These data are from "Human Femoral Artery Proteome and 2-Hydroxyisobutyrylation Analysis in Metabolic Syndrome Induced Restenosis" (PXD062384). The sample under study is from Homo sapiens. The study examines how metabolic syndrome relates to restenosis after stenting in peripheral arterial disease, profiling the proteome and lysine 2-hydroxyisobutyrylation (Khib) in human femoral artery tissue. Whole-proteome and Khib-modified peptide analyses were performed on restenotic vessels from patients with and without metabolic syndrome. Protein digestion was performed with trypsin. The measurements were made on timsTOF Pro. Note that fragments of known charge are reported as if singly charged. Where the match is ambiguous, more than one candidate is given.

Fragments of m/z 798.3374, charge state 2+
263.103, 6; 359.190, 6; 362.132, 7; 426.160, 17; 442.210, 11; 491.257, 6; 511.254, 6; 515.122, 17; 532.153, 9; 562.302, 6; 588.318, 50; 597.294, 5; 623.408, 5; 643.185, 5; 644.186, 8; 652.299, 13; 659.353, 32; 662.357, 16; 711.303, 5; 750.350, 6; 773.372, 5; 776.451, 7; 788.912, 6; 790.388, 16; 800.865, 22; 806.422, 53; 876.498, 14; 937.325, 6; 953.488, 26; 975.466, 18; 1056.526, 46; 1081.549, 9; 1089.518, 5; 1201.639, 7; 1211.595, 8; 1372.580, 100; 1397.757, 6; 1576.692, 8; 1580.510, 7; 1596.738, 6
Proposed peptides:
1) C[Cysteinyl]YEQFFAPLC[Carbamidomethyl]AK (confidence 0.85)
Modifications: cysteinylation on C1 and carbamidomethylation on C10 | Chemical formula: C71H102N16O20S3 | Matched intensity: 36% | Cleavages seen: 6 of 11 | Source protein: LIM domain-binding protein 3 (LDB3, O75112) | Location: 601-612 | Measured neutral mass: 1594.660 Da
Ions assigned:
491.26 → y4
588.32 → y5
659.35 → y6
806.42 → y7
953.49 → y8
1081.55 → y9
515.12 → b3
643.19 → b4
937.33 → b6
597.29 → y10-NH3++
442.21 → internal APLC[Carbamidomethyl]